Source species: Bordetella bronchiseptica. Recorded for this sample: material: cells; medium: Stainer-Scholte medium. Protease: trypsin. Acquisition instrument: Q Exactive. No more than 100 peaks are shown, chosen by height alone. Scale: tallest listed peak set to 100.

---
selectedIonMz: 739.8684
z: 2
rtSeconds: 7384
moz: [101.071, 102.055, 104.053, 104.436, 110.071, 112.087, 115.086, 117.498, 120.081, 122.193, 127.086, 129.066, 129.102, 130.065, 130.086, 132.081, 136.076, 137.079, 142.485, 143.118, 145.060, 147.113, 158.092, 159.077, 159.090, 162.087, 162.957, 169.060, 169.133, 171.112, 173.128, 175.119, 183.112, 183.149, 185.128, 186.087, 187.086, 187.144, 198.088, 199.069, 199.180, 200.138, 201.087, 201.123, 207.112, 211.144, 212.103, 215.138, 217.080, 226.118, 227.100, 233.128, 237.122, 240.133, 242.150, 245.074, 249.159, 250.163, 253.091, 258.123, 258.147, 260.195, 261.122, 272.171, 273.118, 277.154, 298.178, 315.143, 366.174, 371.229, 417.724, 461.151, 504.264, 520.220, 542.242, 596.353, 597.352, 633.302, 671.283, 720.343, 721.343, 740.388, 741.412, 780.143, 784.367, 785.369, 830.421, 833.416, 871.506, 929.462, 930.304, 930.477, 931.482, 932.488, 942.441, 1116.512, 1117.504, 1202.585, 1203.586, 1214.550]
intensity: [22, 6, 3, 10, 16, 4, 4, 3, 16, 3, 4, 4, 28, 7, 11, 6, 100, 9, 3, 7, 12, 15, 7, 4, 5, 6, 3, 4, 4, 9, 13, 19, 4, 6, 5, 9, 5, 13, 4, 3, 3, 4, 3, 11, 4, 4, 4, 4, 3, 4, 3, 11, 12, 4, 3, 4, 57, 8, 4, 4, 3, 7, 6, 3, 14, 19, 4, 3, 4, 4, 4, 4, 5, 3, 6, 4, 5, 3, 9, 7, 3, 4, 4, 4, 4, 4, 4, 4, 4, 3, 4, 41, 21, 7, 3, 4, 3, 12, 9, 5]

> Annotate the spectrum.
{"147.11": "y1+ +K", "260.20": "y2+ +I", "504.26": "y4+ +DE", "633.30": "y5+ +E", "720.34": "y6+ +S", "833.42": "y7+ +L", "930.48": "y8+ +P", "1202.59": "y11+ +SGQ", "277.15": "b2+ +YL", "129.10": "y1-H2O+", "130.09": "y1-NH3+", "371.23": "y3-H2O+", "249.16": "a2+", "273.12": "internal SGQ", "461.15": "internal SEDE", "542.24": "internal PLSED", "671.28": "internal PLSEDE", "101.07": "imm. Q", "102.06": "imm. E", "136.08": "imm. Y", "137.08": "imm. Y isotope", "250.16": "a2+ isotope", "721.34": "y6+ isotope", "931.48": "y8+ isotope", "932.49": "y8+ 2nd isotope", "1203.59": "y11+ isotope"}

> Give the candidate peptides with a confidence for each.
YLSGQPLSEDEIK [99%]